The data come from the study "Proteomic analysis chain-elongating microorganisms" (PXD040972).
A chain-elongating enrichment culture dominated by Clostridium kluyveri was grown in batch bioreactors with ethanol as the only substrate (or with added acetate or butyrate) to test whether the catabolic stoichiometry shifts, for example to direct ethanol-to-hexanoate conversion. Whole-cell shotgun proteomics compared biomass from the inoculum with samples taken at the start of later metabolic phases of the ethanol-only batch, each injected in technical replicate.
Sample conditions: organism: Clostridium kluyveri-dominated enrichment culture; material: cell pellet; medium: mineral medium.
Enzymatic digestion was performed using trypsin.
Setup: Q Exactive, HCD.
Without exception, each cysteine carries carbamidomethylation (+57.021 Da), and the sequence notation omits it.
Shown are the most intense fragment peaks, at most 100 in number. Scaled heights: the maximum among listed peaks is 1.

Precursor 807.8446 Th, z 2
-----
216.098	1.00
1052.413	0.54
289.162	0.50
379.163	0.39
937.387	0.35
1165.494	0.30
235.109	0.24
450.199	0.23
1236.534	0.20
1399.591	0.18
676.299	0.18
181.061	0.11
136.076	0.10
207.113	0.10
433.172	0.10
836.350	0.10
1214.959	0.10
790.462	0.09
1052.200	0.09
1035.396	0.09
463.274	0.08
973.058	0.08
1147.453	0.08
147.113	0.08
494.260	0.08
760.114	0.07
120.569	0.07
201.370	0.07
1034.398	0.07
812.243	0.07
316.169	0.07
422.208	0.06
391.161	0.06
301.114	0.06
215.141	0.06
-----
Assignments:
- 289.162: y3 +GGR
- 676.299: y8
- 937.387: y10 +TC
- 1052.413: y11 +D
- 1165.494: y12 +I
- 1236.534: y13 +A
- 1399.591: y14 +Y
- 216.098: b2 +SQ
- 379.163: b3 +Y
- 450.199: b4 +A
- 1034.398: y11-H2O
- 1035.396: y11-NH3
- 433.172: b4-NH3
- 422.208: a4
- 207.113: YA-CO internal
- 235.109: YA internal
- 136.076: Y immonium
Candidate sequences: {"SQYAIDTCGTGGDGGR": 0.90}
Mods: only the fixed ones; Chemical formula: C63H99N21O27S; Theoretical neutral mass: 1613.6740 Da; Mass error: +0.4 ppm; Intensity explained: 76%; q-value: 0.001; Observed mass: 1613.675 Da; Stretches of unproven order: S1-Q2, T7-C8, G9-D13, G14-R16